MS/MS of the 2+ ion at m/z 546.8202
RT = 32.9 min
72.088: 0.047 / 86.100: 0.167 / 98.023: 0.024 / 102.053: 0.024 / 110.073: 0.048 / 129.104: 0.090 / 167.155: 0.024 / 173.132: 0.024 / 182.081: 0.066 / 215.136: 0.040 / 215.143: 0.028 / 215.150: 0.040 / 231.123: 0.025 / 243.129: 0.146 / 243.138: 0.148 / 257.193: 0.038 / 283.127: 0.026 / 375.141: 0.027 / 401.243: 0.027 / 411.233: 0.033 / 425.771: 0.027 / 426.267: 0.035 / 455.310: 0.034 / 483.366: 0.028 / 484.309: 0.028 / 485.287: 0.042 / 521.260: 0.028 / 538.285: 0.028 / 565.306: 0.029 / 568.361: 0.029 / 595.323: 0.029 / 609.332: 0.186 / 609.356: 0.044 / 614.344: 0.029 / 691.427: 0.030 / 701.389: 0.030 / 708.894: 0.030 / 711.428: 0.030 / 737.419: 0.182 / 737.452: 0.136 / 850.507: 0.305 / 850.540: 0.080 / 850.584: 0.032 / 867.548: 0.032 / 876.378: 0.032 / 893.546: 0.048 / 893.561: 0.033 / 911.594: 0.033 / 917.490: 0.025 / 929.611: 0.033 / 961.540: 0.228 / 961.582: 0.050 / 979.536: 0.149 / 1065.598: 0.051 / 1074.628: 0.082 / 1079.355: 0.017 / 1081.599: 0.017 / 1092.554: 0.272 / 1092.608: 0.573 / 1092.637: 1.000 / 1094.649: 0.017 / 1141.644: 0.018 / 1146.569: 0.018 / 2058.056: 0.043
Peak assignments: 182.081 = y1 +Y; 283.127 = y2 +T; 609.332 = y5 +ARV; 737.419 = y6 +K; 850.507 = y7 +I; 979.536 = y8 +E; 243.129 = b2 +IE; 484.309 = b4 +IK; 521.260 = y4-NH3; 961.540 = y8-H2O; 893.561 = b8-H2O; 215.136 = a2; 1092.637 = prec; 102.053 = imm E
Best candidate: IEIKARVTY
Probability: 0.99
Could also be: -
PTMs: none; Mass error: -7.4 ppm; Bond coverage: 6 of 8; From protein: Cleavage and polyadenylation specificity factor subunit 2 (CPSF2, Q9P2I0); Residues: 529-537; Organism: Homo sapiens; Measured neutral mass: 1091.626 Da

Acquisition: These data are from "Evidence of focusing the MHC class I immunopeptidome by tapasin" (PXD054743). Species sampled: Homo sapiens. Conditions of this sample: strain: LCL 721.220; material: B-lymphoblast cell line; genotype: HLA-B*44:02 with tapasin; extract: MHC class I immunoaffinity purified peptides, acid eluted; fraction: 3. Protease treatment was omitted before the peptides were measured. Tandem mass spectra were obtained on TripleTOF 5600.